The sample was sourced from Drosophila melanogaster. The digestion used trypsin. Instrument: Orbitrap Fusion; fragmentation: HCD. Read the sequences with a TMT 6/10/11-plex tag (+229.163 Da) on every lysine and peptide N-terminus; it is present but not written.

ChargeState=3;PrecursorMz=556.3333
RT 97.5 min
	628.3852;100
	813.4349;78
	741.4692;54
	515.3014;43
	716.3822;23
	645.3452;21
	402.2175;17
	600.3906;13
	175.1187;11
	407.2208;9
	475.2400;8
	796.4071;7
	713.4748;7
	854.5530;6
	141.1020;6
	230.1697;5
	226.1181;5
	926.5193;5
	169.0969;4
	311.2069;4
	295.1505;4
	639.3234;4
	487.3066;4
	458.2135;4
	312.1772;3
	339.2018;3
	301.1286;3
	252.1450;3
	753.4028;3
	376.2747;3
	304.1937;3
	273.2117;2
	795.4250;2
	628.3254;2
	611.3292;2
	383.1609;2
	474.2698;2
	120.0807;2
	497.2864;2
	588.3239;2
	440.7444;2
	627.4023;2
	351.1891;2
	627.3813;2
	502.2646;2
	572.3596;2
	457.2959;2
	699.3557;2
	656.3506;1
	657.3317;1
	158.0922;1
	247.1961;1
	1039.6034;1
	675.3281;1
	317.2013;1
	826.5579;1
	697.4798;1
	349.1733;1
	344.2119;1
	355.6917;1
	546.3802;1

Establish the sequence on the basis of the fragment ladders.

The precursor at m/z 556.3333, charge 3+, has a neutral mass of 1665.978 Da.

y fragments, read from the C-terminus, starting with one water and one proton (19.018):
y1 175.1187: +156.1009 = R
y2 312.1772: +137.0585 = H
y3 475.2400: +163.0628 = Y
y4 588.3239: +113.0839 = L/I
y5 645.3452: +57.0213 = G
y6 716.3822: +71.0370 = A
y7 813.4349: +97.0527 = P
y8 926.5193: +113.0844 = L/I
y9 1039.6034: +113.0841 = L/I
Gap from the last y ion to MH+: 627.38 = a stretch that the mass alone does not identify

b-ion ladder, read starting at the N-terminus, from a single proton (1.007):
b2 402.2175: +401.2102 = possibly D + G, after taking off the terminal +229.16 (order not shown)
b3 515.3014: +113.0839 = L/I
b4 628.3852: +113.0838 = L/I
b5 741.4692: +113.0840 = L/I
b6 854.5530: +113.0838 = L/I

Reading, N- to C-terminus: [401.2102]LLLLPAGLYHR (unresolved stretches are given as masses). Mass does not tell L from I, so L stands for either.

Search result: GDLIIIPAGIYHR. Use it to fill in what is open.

(+229.16)-GD accounts for the 401.2102 gap (calc. 401.211).
Calculated mass 1665.977 Da; observed 1665.978 Da.

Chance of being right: 0.99
Assigned peaks:
628.3852 → b4
813.4349 → y7
741.4692 → b5
515.3014 → b3
716.3822 → y6
645.3452 → y5
402.2175 → b2
600.3906 → a4
175.1187 → y1
407.2208 → y7^2
475.2400 → y3
796.4071 → y7-NH3
713.4748 → a5
854.5530 → b6
141.1020 → internal-PA-CO
230.1697 → whole tag
226.1181 → internal-PAG
926.5193 → y8
169.0969 → internal-PA
295.1505 → y2-NH3
639.3234 → internal-PAGIYH
487.3066 → a3
458.2135 → y3-NH3
312.1772 → y2
339.2018 → internal-IPAG
301.1286 → internal-YH
497.2864 → b3-H2O
588.3239 → y4
502.2646 → internal-PAGIY
699.3557 → y6-NH3
158.0922 → y1-NH3
1039.6034 → y9
826.5579 → a6